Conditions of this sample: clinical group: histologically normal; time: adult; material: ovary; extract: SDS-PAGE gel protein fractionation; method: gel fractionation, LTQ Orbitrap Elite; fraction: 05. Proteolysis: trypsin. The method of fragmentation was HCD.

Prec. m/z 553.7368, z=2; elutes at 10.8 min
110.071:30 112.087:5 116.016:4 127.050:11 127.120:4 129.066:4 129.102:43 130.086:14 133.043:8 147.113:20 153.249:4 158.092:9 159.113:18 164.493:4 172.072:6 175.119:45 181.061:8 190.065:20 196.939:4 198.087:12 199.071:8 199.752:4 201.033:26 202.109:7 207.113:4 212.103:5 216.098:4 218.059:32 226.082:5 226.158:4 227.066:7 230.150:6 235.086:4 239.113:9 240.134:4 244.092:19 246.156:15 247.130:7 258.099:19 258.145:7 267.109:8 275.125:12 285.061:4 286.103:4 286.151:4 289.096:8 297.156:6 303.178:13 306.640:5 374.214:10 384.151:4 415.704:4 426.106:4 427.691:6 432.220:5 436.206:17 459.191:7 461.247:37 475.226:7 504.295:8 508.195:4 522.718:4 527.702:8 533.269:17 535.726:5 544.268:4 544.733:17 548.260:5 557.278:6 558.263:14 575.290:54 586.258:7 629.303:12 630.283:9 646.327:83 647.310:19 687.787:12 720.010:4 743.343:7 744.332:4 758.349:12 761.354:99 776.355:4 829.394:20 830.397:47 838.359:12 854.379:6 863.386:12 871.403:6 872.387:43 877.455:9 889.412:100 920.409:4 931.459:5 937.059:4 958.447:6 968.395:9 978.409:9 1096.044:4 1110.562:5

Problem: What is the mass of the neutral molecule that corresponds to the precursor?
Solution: With 1.00728 as the proton mass, (m/z − 1.00728) × 2 = 1105.459 Da.

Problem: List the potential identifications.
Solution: {"GC[+57.0215]QDANSQAR": "99%"}

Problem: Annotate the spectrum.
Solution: {"y1": 175.12, "y2": 246.16, "y3": 374.21, "y4": 461.25, "y5": 575.29, "y6": 646.33, "y7": 761.35, "y8": 889.41, "b2": 218.06, "y1-NH3": 158.09, "y5-H2O": 557.28, "y5-NH3": 558.26, "y6-NH3": 629.30, "y7-H2O": 743.34, "y7-NH3": 744.33, "y8-H2O": 871.40, "y8-NH3": 872.39, "y8-H2O^2": 436.21, "a2": 190.07, "precursor-H2O^2": 544.73, "internal SQ-H2O": 198.09, "internal SQ": 216.10, "internal QD": 244.09, "internal C[+57.0215]Q": 289.10, "imm R-NH3": 112.09, "imm C(cam)": 133.04}

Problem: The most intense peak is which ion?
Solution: m/z 889.412 is y8: the last 8 residues (QDANSQAR), charge 1+.

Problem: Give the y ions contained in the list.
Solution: y1, y2, y3, y4, y5, y6, y7 and y8.

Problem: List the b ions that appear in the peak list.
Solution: b2.

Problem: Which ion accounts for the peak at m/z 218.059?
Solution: The ion b2 gives the peak at m/z 218.059; it corresponds to the first 2 residues (GC), charge 1+.